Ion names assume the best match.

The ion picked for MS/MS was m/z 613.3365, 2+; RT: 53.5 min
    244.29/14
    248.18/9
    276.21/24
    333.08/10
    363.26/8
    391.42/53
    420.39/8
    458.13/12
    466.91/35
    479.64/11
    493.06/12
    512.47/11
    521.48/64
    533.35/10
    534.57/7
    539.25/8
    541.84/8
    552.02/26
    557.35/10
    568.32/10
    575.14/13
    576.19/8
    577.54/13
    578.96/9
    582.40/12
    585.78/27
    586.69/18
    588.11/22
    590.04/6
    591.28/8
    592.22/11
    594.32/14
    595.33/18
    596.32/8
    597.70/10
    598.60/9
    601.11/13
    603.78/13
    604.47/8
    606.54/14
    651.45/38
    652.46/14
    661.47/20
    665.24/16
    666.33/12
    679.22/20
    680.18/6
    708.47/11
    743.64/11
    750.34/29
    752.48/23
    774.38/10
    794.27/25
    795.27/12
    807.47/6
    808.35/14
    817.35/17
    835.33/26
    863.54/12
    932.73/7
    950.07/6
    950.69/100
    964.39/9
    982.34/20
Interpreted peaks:
y2 +PK 244.29
y3 +F 391.42
y5 +FL 651.45
y6 +V 750.34
y7 +L 863.54
y8 +S 950.69
b2 +TC(pam) 276.21
b3 +S 363.26
b7 835.33
y8-H2O 932.73
y8-H2O^2 466.91
b5-H2O 557.35
a2 248.18
a7 807.47
prec-H2O^2 604.47
y5 isotope 652.46
Proposed peptides:
1) TC(pam)SLVFLFPK [75%]
2) anything else [25%]

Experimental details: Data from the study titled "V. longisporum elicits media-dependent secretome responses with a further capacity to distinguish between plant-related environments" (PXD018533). Species of origin: Verticillium longisporum. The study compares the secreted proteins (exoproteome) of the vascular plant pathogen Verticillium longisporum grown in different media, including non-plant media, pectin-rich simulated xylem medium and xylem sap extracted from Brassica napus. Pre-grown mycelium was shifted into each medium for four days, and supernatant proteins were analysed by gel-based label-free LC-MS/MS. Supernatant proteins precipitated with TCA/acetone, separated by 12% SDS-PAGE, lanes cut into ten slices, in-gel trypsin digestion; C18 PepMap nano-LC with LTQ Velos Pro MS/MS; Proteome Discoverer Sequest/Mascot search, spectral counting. Proteins were digested with trypsin. Acquired on LTQ Orbitrap Velos with CID. The fragment scans are low resolution (about ±0.5 m/z).